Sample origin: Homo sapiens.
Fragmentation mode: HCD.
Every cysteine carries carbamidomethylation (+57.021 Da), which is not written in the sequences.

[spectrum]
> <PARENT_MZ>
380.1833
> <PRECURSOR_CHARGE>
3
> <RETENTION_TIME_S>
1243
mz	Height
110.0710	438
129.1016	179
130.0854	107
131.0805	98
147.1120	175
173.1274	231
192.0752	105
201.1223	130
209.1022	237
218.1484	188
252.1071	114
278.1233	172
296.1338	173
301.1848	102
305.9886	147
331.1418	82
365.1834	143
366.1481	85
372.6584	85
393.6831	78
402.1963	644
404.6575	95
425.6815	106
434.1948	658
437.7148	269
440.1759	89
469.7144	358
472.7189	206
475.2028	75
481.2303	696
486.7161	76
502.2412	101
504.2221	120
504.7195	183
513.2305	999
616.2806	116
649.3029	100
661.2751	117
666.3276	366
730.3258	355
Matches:
#1 LSAHNNHM(+15.99)AK 0.99
Mods: oxidation on M8; Formula: C46H75N17O15S; Theoretical neutral mass: 1137.5349 Da; Mass error: -6.0 ppm; Matched intensity: 85%; Bond coverage: 9 of 9; Protein match: Creatine kinase B-type (CKB, P12277); Organism: Homo sapiens; Measured neutral mass: 1137.528 Da
Peaks accounted for:
110.07 → imm H
129.10 → y1-H2O
130.09 → y1-NH3
147.11 → y1
173.13 → a2
201.12 → b2
209.10 → internal AH
218.15 → y2
252.11 → internal HN
278.12 → internal SAH-H2O
296.13 → internal SAH
301.18 → y3-CH4SO
365.18 → y3
366.15 → internal HNN
402.20 → y7-CH4SO²⁺
425.68 → y7-NH3²⁺
434.19 → y7²⁺
437.71 → y8-CH4SO²⁺
469.71 → y8²⁺
481.23 → y9-CH4SO²⁺
502.24 → y4
504.22 → y9-H2O²⁺
504.72 → y9-NH3²⁺
513.23 → y9²⁺
616.28 → y5
666.33 → y6-CH4SO
730.33 → y6